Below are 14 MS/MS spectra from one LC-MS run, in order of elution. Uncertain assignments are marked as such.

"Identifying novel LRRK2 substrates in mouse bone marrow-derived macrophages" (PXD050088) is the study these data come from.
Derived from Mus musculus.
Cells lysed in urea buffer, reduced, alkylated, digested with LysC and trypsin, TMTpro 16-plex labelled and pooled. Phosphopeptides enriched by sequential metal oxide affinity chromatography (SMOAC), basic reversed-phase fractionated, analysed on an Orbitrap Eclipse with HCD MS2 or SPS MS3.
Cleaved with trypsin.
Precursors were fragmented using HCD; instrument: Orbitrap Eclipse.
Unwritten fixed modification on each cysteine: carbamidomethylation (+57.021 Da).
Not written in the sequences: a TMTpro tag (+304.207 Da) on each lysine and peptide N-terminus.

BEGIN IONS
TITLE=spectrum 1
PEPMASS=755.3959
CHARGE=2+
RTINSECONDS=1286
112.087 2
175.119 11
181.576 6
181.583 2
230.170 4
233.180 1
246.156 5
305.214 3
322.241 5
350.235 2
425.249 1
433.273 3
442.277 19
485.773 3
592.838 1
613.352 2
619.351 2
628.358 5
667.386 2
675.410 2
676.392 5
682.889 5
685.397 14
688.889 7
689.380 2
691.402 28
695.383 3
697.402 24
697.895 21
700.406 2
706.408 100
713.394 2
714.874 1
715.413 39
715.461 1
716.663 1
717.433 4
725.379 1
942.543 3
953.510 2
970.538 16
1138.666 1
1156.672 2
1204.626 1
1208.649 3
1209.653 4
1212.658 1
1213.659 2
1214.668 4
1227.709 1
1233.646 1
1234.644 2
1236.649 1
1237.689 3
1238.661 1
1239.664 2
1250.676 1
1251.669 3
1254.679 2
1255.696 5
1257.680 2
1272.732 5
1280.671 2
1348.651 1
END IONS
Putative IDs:
- QQRPSS[Phospho]PVAR | 95%
- QQRPS[Phospho]SPVAR | 5%
The site of the modification is ambiguous.
Share of listed intensity explained: 43% | Species: Mus musculus
Assignments, assuming the first: prec-H3PO4 2+ (706.408), y4 (442.277), b6-H3PO4 (970.538), y1 (175.119), y2 (246.156), b3 (717.433), b1 (433.273), b6-H3PO4 2+ (485.773), cleaved tag (305.214), y7-H3PO4 (695.383), b9-H3PO4 (1237.689), b9-H3PO4 2+ (619.351), b3-NH3 (700.406), imm. R-NH3 (112.087), y4-NH3 (425.249)

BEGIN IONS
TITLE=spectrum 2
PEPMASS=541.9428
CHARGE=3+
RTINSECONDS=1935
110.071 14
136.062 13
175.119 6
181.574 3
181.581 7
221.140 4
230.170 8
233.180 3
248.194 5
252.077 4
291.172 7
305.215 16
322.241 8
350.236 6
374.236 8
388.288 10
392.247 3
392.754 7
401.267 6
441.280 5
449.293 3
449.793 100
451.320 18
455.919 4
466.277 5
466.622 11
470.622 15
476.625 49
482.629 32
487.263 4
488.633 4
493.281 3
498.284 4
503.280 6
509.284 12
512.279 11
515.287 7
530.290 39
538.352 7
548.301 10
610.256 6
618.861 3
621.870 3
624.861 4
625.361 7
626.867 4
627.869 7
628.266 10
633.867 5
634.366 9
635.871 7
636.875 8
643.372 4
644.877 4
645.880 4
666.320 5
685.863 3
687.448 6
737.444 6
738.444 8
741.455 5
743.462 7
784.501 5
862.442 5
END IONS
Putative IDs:
- SS[Phospho]S[Phospho]PPPRK | 80%
- S[Phospho]SS[Phospho]PPPRK | 15%
The site of the modification is ambiguous.
Species: Mus musculus
Assignments, assuming the first: y5 2+ (449.793), y1 (451.320), cleaved tag (305.215), prec-H3PO4 3+ (509.284), b3-H3PO4 (628.266), y4-NH3 2+ (392.754), y3-NH3 (687.448), y4 2+ (401.267), y5-NH3 2+ (441.280), y4-NH3 (784.501), b1 (392.247)

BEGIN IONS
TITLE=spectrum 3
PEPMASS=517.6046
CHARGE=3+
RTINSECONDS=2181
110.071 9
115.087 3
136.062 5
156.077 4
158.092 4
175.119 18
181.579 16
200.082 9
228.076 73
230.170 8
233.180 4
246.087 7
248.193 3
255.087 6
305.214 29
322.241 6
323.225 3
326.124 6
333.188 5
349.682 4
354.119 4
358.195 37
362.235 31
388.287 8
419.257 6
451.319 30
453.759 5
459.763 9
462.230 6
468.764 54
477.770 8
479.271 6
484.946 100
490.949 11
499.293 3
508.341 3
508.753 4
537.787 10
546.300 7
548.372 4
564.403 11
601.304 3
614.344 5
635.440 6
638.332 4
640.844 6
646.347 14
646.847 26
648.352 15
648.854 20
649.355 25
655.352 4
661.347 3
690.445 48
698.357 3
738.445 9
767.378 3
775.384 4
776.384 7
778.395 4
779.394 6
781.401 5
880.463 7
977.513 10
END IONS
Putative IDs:
- GPPLS[Phospho]PRESAR | 99%
Share of listed intensity explained: 31% | Species: Mus musculus
Assignments: prec-H3PO4 3+ (484.946), y6 2+ (358.195), b1 (362.235), cleaved tag (305.214), y1 (175.119), b5-H3PO4 (738.445), y10-H3PO4 2+ (546.300), y4 (462.230), y3 (333.188), y1-NH3 (158.092), y6-NH3 2+ (349.682), y6-NH3 (698.357), y5-NH3 (601.304)

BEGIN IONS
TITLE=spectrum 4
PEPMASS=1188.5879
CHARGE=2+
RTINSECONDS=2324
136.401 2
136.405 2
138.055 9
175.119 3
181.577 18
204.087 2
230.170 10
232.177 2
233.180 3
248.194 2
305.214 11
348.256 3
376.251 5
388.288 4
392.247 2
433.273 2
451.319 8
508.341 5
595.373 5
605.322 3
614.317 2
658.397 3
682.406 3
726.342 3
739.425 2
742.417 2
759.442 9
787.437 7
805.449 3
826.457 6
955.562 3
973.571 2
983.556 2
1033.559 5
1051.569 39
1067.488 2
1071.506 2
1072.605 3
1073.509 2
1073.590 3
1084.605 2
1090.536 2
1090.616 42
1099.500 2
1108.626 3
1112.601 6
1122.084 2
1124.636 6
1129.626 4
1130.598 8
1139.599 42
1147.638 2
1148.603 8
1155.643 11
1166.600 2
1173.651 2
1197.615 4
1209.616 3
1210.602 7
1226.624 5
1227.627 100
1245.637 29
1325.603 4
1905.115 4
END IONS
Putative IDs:
- AGS[Phospho]REPVEDPQSGSSGK | 99%
Share of listed intensity explained: 52% | Species: Mus musculus
Assignments: b9-H3PO4 (1227.627), prec-H3PO4 2+ (1139.599), y8 (1051.569), cleaved tag (305.214), y1 (451.319), b5-H3PO4 (787.437), b8-H3PO4 (1112.601), y6 (826.457), y3 (595.373), y2 (508.341), y8-H2O (1033.559), b1 (376.251), b9 (1325.603), b4-H3PO4 (658.397), y4 (682.406), a1 (348.256), y5 (739.425), b2 (433.273), y9 (1166.600), b7-H3PO4 (983.556), b9-H3PO4 2+ (614.317)

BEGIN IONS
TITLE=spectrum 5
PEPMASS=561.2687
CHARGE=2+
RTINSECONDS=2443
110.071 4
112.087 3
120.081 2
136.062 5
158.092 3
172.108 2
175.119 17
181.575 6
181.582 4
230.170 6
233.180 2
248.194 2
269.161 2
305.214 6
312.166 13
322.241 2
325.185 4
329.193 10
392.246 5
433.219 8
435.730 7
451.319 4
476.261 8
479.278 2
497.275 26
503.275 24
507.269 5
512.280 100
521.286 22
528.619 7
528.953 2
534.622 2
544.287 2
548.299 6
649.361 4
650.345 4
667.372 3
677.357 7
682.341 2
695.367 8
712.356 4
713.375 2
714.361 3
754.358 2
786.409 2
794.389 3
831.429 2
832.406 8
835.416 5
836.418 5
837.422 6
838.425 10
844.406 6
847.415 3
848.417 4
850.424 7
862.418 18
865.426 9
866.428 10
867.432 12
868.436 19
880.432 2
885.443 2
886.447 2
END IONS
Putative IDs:
- SSS[Phospho]FPGR | 95%
Share of listed intensity explained: 37% | Species: Mus musculus
Assignments: prec-H3PO4 2+ (512.280), y1 (175.119), y3-NH3 (312.166), y3 (329.193), b4-H3PO4 (695.367), y4 (476.261), b3-H3PO4 (548.299), cleaved tag (305.214), b1 (392.246), y1-NH3 (158.092), imm. R-NH3 (112.087), imm. F (120.081), b2 (479.278)

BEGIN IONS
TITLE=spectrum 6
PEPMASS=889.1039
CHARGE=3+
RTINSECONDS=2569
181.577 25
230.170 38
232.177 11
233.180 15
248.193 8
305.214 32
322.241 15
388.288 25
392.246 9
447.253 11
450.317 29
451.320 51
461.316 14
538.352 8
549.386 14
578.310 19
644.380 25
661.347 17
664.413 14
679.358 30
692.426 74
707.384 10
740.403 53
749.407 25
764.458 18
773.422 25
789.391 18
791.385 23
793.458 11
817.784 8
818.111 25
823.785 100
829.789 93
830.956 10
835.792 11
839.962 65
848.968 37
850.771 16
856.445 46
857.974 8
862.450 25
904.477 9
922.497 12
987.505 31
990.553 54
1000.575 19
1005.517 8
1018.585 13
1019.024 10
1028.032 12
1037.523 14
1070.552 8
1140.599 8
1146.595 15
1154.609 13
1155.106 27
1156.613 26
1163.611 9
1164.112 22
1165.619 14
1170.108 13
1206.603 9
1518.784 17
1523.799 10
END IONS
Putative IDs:
- RNS[Phospho]EPAEGLRT[Phospho]PEGQQK | 99%
Share of listed intensity explained: 23% | Species: Mus musculus
Assignments: y6 (990.553), y1 (451.320), prec-H3PO4 3+ (856.445), y13-H3PO4 2+ (848.968), cleaved tag (305.214), b4-H3PO4 (773.422), b3-H3PO4 (644.380), y4 (764.458), b11-H3PO4 2+ (789.391), b1 (461.316), y5 2+ (447.253), b7-H3PO4 (1070.552)

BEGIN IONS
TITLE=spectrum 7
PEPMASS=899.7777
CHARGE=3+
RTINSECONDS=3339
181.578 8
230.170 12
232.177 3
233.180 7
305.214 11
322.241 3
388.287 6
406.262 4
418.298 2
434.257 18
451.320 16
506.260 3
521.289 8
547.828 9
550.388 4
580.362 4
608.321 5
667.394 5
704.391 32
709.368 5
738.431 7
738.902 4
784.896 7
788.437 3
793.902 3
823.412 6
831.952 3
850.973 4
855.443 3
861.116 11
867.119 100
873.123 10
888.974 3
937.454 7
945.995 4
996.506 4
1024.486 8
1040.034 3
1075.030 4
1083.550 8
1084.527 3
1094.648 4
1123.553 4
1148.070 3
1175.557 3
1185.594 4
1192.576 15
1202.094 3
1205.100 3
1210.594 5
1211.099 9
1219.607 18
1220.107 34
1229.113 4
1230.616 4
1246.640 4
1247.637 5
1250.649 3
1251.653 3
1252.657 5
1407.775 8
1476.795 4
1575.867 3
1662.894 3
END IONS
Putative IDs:
- ESSTNNSVS[Phospho]PSESLRASEK | 99%
Share of listed intensity explained: 60% | Species: Mus musculus
Assignments: prec-H3PO4 3+ (867.119), y10 2+ (704.391), b1 (434.257), y1 (451.320), b9-H3PO4 (1192.576), cleaved tag (305.214), y7 2+ (547.828), y18-H3PO4 2+ (1083.550), y10 (1407.775), b2 (521.289), b7 (1024.486), y4 (738.431), b6 (937.454), b5 (823.412), y3 (667.394), b4 (709.368), b3 (608.321), a1 (406.262), y15-H3PO4 2+ (945.995), y11-H3PO4 (1476.795), y7 (1094.648), y11-H3PO4 2+ (738.902), y2 (580.362), b8 (1123.553), y12-H3PO4 (1575.867), y13-H3PO4 (1662.894), y13-H3PO4 2+ (831.952), y14-H3PO4 2+ (888.974), y17-H3PO4 2+ (1040.034), y12-H3PO4 2+ (788.437)

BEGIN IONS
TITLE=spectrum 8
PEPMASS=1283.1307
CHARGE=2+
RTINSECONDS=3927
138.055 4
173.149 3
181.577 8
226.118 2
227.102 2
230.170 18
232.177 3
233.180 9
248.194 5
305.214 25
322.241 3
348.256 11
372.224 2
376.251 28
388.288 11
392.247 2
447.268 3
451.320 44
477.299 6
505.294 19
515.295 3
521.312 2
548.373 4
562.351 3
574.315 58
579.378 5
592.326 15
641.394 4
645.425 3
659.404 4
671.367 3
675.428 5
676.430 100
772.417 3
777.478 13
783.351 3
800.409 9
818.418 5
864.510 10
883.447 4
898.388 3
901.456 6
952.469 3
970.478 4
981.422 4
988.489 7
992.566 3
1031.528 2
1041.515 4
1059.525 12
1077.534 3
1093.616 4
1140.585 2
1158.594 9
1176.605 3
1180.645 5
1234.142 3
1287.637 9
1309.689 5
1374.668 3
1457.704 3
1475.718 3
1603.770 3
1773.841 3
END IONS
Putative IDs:
- AES[Phospho]PETSAVESTQSTPQK | 90%
- AESPET[Phospho]SAVESTQSTPQK | 5%
The site of the modification is ambiguous.
Share of listed intensity explained: 74% | Species: Mus musculus
Assignments, assuming the first: y3 (676.430), b3-H3PO4 (574.315), y1 (451.320), b1 (376.251), cleaved tag (305.214), b2 (505.294), y4 (777.478), b8-H3PO4 (1059.525), a1 (348.256), y5 (864.510), b9-H3PO4 (1158.594), b5-H3PO4 (800.409), b10-H3PO4 (1287.637), b7-H3PO4 (988.489), a2 (477.299), b6-H3PO4 (901.456), y2 (579.378), y8 (1180.645), y9 (1309.689), y7 (1093.616), y3-NH3 (659.404), b6-H2O (981.422), y2-NH3 (562.351), prec-H3PO4 2+ (1234.142), y6 (992.566), b13-H3PO4 (1603.770), b11-H3PO4 (1374.668), b4-H3PO4 (671.367), b5 (898.388), b12-H3PO4 (1475.718), internal-PE (227.102), internal-PQ (226.118)

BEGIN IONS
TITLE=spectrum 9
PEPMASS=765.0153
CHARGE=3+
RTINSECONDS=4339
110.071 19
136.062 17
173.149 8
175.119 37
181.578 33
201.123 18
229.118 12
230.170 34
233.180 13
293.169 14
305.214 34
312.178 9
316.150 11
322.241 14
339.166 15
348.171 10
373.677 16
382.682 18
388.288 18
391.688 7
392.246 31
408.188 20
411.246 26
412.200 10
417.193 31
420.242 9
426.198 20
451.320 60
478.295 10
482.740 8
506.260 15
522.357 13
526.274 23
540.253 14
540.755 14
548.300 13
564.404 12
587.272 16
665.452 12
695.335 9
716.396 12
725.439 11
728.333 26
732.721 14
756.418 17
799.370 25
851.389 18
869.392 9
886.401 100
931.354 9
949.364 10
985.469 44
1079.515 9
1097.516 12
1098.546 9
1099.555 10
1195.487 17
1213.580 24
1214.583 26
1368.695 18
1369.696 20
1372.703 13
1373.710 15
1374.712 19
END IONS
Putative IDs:
- SSS[Phospho]M[Oxidation]SSIDLVSASDDVHR | 50%
- SS[Phospho]SM[Oxidation]SSIDLVSASDDVHR | 45%
The site of the modification is ambiguous.
Species: Mus musculus
Assignments, assuming the first: y8 (886.401), y9 (985.469), y1 (175.119), cleaved tag (305.214), b1 (392.246), y6 (728.333), y11 isotope (1214.583), y3 (411.246), y7 (799.370), y11 (1213.580), y4 (526.274), imm. H (110.071), b8 (1195.487), b3-H3PO4 (548.300), b8-H3PO4 (1097.516), internal-SID (316.150), y10 isotope (1099.555), b6-H2O (949.364), y10 (1098.546), b6-H3PO4 (869.392), b4-H3PO4 (695.335), y2 (312.178)

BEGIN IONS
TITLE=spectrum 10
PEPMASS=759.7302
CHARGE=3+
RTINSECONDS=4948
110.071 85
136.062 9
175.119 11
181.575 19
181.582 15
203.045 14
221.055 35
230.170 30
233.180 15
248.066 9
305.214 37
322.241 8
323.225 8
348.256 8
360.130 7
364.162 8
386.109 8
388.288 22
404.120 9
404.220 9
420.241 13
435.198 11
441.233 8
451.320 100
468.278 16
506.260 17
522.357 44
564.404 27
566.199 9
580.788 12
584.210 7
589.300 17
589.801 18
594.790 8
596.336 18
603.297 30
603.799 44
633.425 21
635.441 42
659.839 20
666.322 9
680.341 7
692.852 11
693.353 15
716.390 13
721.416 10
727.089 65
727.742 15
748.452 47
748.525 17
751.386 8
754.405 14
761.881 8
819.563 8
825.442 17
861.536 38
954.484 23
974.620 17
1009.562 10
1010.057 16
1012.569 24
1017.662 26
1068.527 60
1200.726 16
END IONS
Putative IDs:
- YQGTAENHLIDS[Phospho]IK | 99%
Share of listed intensity explained: 46% | Species: Mus musculus
Assignments: y1 (451.320), imm. H (110.071), b7 (1068.527), y4-H3PO4 (748.452), b8 2+ isotope (603.799), y5-H3PO4 (861.536), cleaved tag (305.214), b8 2+ (603.297), y2 (564.404), b6 (954.484), y3-H3PO4 (633.425), b9 2+ (659.839), b2 (596.336), b5 (825.442), y6-H3PO4 (974.620), b1 (468.278), b4 (754.405)

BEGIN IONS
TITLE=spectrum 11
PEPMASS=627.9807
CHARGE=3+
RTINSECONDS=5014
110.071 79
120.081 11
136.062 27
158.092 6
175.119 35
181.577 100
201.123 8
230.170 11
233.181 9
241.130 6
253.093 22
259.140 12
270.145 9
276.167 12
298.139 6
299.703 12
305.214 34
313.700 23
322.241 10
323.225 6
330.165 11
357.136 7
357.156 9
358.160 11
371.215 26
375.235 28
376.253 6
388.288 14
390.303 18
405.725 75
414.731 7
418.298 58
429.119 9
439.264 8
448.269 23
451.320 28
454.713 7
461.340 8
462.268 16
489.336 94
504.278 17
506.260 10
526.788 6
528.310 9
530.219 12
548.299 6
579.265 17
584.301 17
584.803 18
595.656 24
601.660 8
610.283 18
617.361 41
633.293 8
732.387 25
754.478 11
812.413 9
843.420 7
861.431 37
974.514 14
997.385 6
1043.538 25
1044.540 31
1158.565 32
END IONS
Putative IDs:
- LAHDS[Phospho]LEDLEVTR | 99%
Share of listed intensity explained: 65% | Species: Mus musculus
Assignments: b2 (489.336), imm. H (110.071), b5-H3PO4 2+ (405.725), b1 (418.298), y5 (617.361), y7 (861.431), y1 (175.119), cleaved tag (305.214), y10-H3PO4 (1158.565), y9-H3PO4 isotope (1044.540), y3 (375.235), b4 2+ (371.215), y9-H3PO4 (1043.538), y6 (732.387), b3 2+ (313.700), internal-HD (253.093), b8-H3PO4 2+ isotope (584.803), a1 (390.303), b8-H3PO4 2+ (584.301), y4 (504.278), b6-H3PO4 2+ (462.268), y8 (974.514), y2-NH3 (259.140), y2 (276.167), internal-EVT (330.165), internal-LED (358.160), a2 (461.340), internal-VT (201.123), b8 2+ (633.293), b5 2+ (454.713), y7-H2O (843.420), y1-NH3 (158.092), b7-H3PO4 2+ (526.788)

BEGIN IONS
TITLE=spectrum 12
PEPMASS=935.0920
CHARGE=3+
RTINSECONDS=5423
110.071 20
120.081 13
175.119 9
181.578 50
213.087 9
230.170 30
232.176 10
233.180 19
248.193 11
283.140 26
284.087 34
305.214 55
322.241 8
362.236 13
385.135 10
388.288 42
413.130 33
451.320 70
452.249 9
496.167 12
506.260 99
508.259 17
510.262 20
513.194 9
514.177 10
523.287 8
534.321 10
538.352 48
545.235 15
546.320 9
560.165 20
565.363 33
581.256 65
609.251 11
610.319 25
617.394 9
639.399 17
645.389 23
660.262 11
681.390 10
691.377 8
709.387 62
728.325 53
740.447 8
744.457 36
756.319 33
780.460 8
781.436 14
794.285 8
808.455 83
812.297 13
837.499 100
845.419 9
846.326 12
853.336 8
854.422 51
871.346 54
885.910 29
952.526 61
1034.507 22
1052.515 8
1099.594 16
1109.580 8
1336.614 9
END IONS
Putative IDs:
- M[Oxidation]ASVVPGQFDDADS[Phospho]SDSENK | 50%
- M[Oxidation]ASVVPGQFDDADSS[Phospho]DSENK | 40%
The site of the modification is ambiguous.
Species: Mus musculus
Assignments, assuming the first: b5 (808.455), y1 (451.320), b4 (709.387), cleaved tag (305.214), b5-CH4SO (744.457), y2 (565.363), internal-PGQ (283.140), b3 (610.319), b4-CH4SO (645.389), internal-PGQFD (545.235), y4 (781.436), imm. F (120.081), internal-PGQFDD (660.262), a4 (681.390), b3-CH4SO (546.320), b1 (452.249), a5 (780.460), y7-H3PO4 (1052.515), b2 (523.287), b4-H2O (691.377)

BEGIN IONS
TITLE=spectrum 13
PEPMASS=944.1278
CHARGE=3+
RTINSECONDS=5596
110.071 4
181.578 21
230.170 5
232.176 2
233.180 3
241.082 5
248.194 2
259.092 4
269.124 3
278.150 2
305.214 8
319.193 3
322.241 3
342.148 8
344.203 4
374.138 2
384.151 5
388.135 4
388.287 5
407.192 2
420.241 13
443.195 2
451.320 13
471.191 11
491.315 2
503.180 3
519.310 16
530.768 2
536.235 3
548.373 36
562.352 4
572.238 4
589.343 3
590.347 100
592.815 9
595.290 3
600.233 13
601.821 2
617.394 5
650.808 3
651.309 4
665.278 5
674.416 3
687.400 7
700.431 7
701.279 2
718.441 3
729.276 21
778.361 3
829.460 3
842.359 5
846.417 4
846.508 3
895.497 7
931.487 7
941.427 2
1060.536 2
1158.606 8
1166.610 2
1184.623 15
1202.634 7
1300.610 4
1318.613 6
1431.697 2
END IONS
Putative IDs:
- DVAPPM[Oxidation]EEEIVPGNDTTS[Phospho]PK | 95%
Share of listed intensity explained: 69% | Species: Mus musculus
Assignments: b3 (590.347), y2 (548.373), internal-PPM[Oxidation]EEE (729.276), b2 (519.310), y1 (451.320), internal-PPM[Oxidation]EE (600.233), b1 (420.241), internal-PPM[Oxidation]E (471.191), internal-PPM[Oxidation] (342.148), cleaved tag (305.214), b6 (931.487), y9-H3PO4 (1202.634), b4 (687.400), b9 (1318.613), internal-EE-H2O (241.082), y3-H3PO4 (617.394), internal-PGND (384.151), internal-EE (259.092), a3 (562.352), internal-EEE (388.135), y9 (1300.610), y9 2+ isotope (651.309), y9 2+ (650.808), internal-PGN (269.124), y4-H3PO4 (718.441), internal-PM[Oxidation]EE (503.180), internal-PM[Oxidation]E (374.138), a2 (491.315), y9-H3PO4 2+ (601.821), b10 (1431.697), b7 (1060.536)

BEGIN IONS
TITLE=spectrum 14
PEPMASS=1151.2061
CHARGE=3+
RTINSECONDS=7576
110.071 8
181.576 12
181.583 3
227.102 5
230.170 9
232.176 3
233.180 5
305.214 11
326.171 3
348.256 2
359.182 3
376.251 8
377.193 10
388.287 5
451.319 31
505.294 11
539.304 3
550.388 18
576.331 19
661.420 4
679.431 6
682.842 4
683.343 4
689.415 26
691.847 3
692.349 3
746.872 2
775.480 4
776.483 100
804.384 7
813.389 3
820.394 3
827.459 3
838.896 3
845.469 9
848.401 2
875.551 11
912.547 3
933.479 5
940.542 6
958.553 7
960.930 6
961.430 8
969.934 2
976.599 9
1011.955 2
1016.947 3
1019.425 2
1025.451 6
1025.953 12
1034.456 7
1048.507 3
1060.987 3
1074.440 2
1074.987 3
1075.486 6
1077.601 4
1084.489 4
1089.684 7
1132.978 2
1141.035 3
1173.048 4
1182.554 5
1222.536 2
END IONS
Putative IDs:
- AEALSS[Phospho]LHGDDQDS[Phospho]EDEVLTVPEVK | 60%
- AEALS[Phospho]SLHGDDQDS[Phospho]EDEVLTVPEVK | 35%
The site of the modification is ambiguous.
Species: Mus musculus
Assignments, assuming the first: y4 (776.483), y1 (451.319), b4 (689.415), b3 (576.331), y2 (550.388), y5 (875.551), b2 (505.294), cleaved tag (305.214), b6-H3PO4 (845.469), y6 (976.599), b1 (376.251), imm. H (110.071), b7-H3PO4 (958.553), y7 (1089.684), y3 (679.431), internal-PE (227.102), y3-H2O (661.420), b11-H3PO4 2+ isotope (692.349), internal-VPE (326.171), b13-H3PO4 2+ (813.389), b11-H3PO4 2+ (691.847), a1 (348.256), b18-H3PO4 2+ (1132.978)